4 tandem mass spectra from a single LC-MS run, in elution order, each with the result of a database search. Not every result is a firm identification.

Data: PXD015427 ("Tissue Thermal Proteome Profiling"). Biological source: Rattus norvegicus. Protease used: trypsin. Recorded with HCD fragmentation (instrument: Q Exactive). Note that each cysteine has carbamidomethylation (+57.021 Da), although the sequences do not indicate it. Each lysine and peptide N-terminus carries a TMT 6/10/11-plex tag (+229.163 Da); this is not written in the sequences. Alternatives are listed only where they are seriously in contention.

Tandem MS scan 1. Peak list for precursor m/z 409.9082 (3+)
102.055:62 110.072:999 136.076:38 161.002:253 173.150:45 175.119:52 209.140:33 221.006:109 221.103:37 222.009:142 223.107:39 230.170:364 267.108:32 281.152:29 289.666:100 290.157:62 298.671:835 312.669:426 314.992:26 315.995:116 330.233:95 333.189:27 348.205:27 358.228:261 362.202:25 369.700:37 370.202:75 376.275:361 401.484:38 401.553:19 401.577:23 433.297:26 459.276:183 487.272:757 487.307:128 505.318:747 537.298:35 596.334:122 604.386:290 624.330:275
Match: EGAHVEK (90%)
Theoretical neutral mass: 1226.7025 Da
Cleavages seen: 4 of 6
Interpreted peaks:
102.055 62 imm E
110.072 999 imm H
136.076 38 none
161.002 253 none
173.150 45 none
175.119 52 none
209.140 33 none
221.006 109 none
221.103 37 none
222.009 142 none
223.107 39 none
230.170 364 cleaved tag
267.108 32 none
281.152 29 none
289.666 100 none
290.157 62 none
298.671 835 none
312.669 426 b4^2
314.992 26 none
315.995 116 none
330.233 95 none
333.189 27 none
348.205 27 none
358.228 261 none
362.202 25 b5^2
369.700 37 none
370.202 75 none
376.275 361 y1
401.484 38 none
401.553 19 none
401.577 23 none
433.297 26 none
459.276 183 a3
487.272 757 b3
487.307 128 y2-H2O
505.318 747 y2
537.298 35 none
596.334 122 a4
604.386 290 y3
624.330 275 b4

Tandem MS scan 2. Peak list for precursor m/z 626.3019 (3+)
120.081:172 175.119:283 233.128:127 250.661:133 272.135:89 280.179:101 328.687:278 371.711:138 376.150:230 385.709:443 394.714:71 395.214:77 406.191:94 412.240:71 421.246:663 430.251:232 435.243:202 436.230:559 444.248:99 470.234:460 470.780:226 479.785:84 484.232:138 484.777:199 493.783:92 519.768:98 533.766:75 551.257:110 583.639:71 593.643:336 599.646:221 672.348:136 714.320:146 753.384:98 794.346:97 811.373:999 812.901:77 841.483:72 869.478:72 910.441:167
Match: NRSS[Phospho]NVVPYDFNR (60%); or NRS[Phospho]SNVVPYDFNR (35%)
Interpreted peaks (top candidate):
120.081 172 imm F
175.119 283 y1
233.128 127 none
250.661 133 b2^2
272.135 89 y2-NH3
280.179 101 none
328.687 278 b4-H3PO4^2
371.711 138 none
376.150 230 int. PYD
385.709 443 b5-H3PO4^2
394.714 71 none
395.214 77 none
406.191 94 y6^2
412.240 71 none
421.246 663 none
430.251 232 none
435.243 202 b6-H3PO4^2
436.230 559 y3
444.248 99 none
470.234 460 none
470.780 226 none
479.785 84 none
484.232 138 b6^2
484.777 199 b7-H3PO4^2
493.783 92 none
519.768 98 none
533.766 75 b7^2
551.257 110 y4
583.639 71 none
593.643 336 p-H3PO4^3
599.646 221 none
672.348 136 b10-H3PO4^2
714.320 146 y5
753.384 98 none
794.346 97 y6-NH3
811.373 999 y6
812.901 77 none
841.483 72 none
869.478 72 b6-H3PO4
910.441 167 y7

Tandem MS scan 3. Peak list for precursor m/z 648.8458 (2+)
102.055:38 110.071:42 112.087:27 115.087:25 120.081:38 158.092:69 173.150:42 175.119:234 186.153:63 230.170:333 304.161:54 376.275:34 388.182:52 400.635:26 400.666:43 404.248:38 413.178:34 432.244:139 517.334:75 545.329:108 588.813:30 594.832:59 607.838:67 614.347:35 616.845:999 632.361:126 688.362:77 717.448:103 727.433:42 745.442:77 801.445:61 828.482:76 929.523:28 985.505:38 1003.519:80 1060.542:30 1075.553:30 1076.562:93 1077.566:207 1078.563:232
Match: W[Oxidation]ISIM[Oxidation]TER (90%)
Theoretical neutral mass: 1295.6747 Da
Cleavages seen: 6 of 7
Interpreted peaks:
102.055 38 imm E
110.071 42 none
112.087 27 imm R-NH3
115.087 25 none
120.081 38 none
158.092 69 y1-NH3
173.150 42 none
175.119 234 y1
186.153 63 none
230.170 333 cleaved tag
304.161 54 y2
376.275 34 none
388.182 52 y3-NH3
400.635 26 none
400.666 43 none
404.248 38 a1
413.178 34 none
432.244 139 b1
517.334 75 a2
545.329 108 b2
588.813 30 none
594.832 59 none
607.838 67 none
614.347 35 b3-H2O
616.845 999 p-CH4SO^2
632.361 126 b3
688.362 77 y6-CH4SO
717.448 103 a4
727.433 42 b4-H2O
745.442 77 b4
801.445 61 y7-CH4SO
828.482 76 b5-CH4SO
929.523 28 b6-CH4SO
985.505 38 none
1003.519 80 none
1060.542 30 none
1075.553 30 none
1076.562 93 none
1077.566 207 none
1078.563 232 none

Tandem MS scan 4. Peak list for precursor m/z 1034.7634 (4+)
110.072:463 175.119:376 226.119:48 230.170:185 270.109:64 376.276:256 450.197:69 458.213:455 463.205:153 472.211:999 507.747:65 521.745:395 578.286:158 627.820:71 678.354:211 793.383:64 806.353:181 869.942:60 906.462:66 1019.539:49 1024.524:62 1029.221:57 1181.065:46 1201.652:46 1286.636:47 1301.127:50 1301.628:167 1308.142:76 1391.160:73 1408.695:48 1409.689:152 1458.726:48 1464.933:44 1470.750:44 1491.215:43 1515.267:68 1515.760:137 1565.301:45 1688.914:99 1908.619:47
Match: EEGCTHVIVTTACGSLREEIQP[Oxidation]GDMVIIDQFIDR as its M+2 isotope (55%); or EEGCTHVIVTTACGSLREEIQPGDM[Oxidation]VIIDQFIDR as its M+2 isotope (30%)
Interpreted peaks (top candidate):
110.072 463 imm H
175.119 376 y1
226.119 48 none
230.170 185 cleaved tag
270.109 64 none
376.276 256 none
450.197 69 none
458.213 455 none
463.205 153 b6-H2O^2
472.211 999 b6^2
507.747 65 none
521.745 395 b7^2
578.286 158 b8^2
627.820 71 b9^2
678.354 211 y5
793.383 64 y6
806.353 181 b5
869.942 60 none
906.462 66 y7
1019.539 49 none
1024.524 62 none
1029.221 57 none
1181.065 46 none
1201.652 46 none
1286.636 47 none
1301.127 50 none
1301.628 167 none
1308.142 76 none
1391.160 73 none
1408.695 48 none
1409.689 152 none
1458.726 48 none
1464.933 44 none
1470.750 44 none
1491.215 43 none
1515.267 68 none
1515.760 137 none
1565.301 45 none
1688.914 99 none
1908.619 47 none